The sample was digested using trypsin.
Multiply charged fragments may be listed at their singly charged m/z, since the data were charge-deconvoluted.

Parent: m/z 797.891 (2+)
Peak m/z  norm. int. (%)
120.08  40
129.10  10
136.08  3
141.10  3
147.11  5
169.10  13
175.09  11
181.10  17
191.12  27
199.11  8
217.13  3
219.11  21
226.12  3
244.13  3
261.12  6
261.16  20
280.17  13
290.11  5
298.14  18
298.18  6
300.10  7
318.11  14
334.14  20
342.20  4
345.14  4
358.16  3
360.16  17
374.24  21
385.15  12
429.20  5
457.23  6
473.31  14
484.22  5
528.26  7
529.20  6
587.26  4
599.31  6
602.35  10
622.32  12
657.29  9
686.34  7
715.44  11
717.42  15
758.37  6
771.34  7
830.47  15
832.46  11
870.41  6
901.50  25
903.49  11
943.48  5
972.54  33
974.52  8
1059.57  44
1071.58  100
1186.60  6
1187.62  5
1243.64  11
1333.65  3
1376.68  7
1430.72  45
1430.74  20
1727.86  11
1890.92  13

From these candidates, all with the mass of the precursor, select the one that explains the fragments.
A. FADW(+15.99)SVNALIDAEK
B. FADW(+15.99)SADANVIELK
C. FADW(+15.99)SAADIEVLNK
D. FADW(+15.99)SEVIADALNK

(C)

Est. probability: 90%
Peak identities: 147.11 [y1], 261.16 [y2], 374.24 [y3], 473.31 [y4], 602.35 [y5], 715.44 [y6], 830.47 [y7], 901.50 [y8], 972.54 [y9], 1059.57 [y10], 1376.68 [y12], 219.11 [b2], 334.14 [b3], 129.10 [y1-H2O], 244.13 [y2-NH3], 1243.64 [y11-H2O], 622.32 [y11-H2O^2+], 191.12 [a2], 290.11 [int. W(+15.99)S], 318.11 [int. DW(+15.99)], 358.16 [int. DIE], 429.20 [int. ADIE], 457.23 [int. DIEV], 120.08 [imm(F)]